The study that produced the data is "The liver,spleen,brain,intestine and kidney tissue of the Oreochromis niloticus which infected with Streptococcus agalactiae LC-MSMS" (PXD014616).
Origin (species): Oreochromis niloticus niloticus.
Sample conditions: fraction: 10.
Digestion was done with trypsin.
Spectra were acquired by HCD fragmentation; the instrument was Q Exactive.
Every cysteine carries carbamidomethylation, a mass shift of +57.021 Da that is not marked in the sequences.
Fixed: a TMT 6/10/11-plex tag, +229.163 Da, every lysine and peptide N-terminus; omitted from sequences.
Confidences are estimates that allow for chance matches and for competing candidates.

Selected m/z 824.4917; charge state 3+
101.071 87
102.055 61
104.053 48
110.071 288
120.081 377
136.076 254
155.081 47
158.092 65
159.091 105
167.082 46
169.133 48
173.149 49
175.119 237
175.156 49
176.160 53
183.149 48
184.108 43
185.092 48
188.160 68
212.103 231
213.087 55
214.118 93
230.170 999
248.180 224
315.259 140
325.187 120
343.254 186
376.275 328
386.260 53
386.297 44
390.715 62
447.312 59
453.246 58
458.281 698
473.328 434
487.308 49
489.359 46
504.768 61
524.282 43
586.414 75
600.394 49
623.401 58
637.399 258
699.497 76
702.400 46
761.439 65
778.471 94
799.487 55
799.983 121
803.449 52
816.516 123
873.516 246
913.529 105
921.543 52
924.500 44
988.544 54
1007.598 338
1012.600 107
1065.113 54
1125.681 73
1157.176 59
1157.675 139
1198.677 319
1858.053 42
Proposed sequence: IDPFTIKPLDAATILASAR [0.99]
Modified residues: only the fixed ones
Chemical formula: C108[13C]8H193N25[15N]2O31
Calculated monoisotopic mass: 2470.4565 Da
Share of listed intensity explained: 51%
Bond coverage: 10 of 18
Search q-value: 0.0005
Peptide ends: one end was not made by the enzyme
Residues whose order the peaks leave open: P3-F4, P8-L9, A11-T13, I14-A18
Explained peaks: imm. F at 120.081 | y1-NH3 at 158.092 | y1 at 175.119 | tag ion at 230.170 | a1 at 315.259 | b1 at 343.254 | b2 at 458.281 | b7(2+) at 637.399 | b4 at 702.400 | y13(2+) at 778.471 | b10(2+) at 799.983 | b5 at 803.449 | int. PFTIK at 816.516 | y9 at 873.516 | b13(2+) at 921.543 | y10 at 988.544 | y17(2+) at 1007.598 | y18(2+) at 1065.113 | y12 at 1198.677